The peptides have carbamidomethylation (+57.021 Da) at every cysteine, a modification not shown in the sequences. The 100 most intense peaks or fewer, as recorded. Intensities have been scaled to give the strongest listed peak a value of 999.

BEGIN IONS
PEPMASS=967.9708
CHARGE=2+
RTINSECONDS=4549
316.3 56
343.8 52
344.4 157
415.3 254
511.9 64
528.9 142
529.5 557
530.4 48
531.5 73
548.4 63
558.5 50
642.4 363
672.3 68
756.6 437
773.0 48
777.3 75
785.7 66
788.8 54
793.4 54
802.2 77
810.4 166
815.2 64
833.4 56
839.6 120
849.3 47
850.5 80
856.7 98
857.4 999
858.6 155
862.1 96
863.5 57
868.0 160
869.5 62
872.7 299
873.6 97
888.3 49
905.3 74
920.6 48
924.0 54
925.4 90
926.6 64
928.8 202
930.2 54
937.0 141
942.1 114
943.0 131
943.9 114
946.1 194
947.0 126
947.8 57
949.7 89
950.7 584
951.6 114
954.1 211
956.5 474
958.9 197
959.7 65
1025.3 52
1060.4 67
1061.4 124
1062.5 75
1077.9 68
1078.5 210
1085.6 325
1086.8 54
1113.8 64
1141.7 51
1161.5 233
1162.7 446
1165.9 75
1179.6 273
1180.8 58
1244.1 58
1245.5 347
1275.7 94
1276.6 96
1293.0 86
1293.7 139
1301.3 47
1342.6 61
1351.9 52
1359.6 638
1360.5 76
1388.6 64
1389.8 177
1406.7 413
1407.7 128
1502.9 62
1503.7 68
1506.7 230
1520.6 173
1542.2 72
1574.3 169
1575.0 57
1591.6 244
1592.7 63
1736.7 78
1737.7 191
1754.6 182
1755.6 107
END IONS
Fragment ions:
* 316.3 = b3
* 344.4 = y2
* 415.3 = y3
* 529.5 = y4
* 530.4 = y4 13C
* 548.4 = a5
* 642.4 = y5
* 672.3 = b6-H2O
* 756.6 = y6
* 810.4 = y13^2
* 833.4 = b7-NH3
* 839.6 = y7-H2O
* 850.5 = b7
* 857.4 = y7
* 858.6 = y7 13C
* 868.0 = y14^2
* 956.5 = y8
* 958.9 = p-H2O^2
* 1060.4 = b9-H2O
* 1061.4 = b9-NH3
* 1062.5 = b9-NH3 13C
* 1078.5 = b9
* 1085.6 = y9
* 1161.5 = b10-H2O
* 1179.6 = b10
* 1180.8 = b10 13C
* 1245.5 = y10
* 1276.6 = b11-NH3
* 1293.7 = b11
* 1342.6 = y11-NH3
* 1359.6 = y11
* 1360.5 = y11 13C
* 1388.6 = b12-H2O
* 1406.7 = b12
* 1407.7 = b12 13C
* 1503.7 = b13-NH3
* 1506.7 = y12
* 1520.6 = b13
* 1591.6 = b14
* 1592.7 = b14 13C
* 1736.7 = b15-H2O
* 1737.7 = b15-NH3
Potential peptides:
- SLDLFNCEVTNLNAYR[Label:13C(6)], 0.99
Calculated monoisotopic mass: 1933.9299 Da | Precursor error: -1.5 ppm | Matched intensity: 59% | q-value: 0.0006 | Measured neutral mass: 1933.927 Da | Order not shown by the fragments: S1-L2, Y15-R16

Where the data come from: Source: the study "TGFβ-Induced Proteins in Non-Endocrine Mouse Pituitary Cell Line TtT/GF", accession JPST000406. The material is from Mus musculus. Sample details: strain: TtT/GF; material: cultured cells; silac mix: vehicle (light) and SB431542 TGFβ receptor I inhibitor (heavy); fraction: fraction 2. The protease used was trypsin. The data come from LTQ Orbitrap. Expect fragment mass errors of up to 0.5 m/z.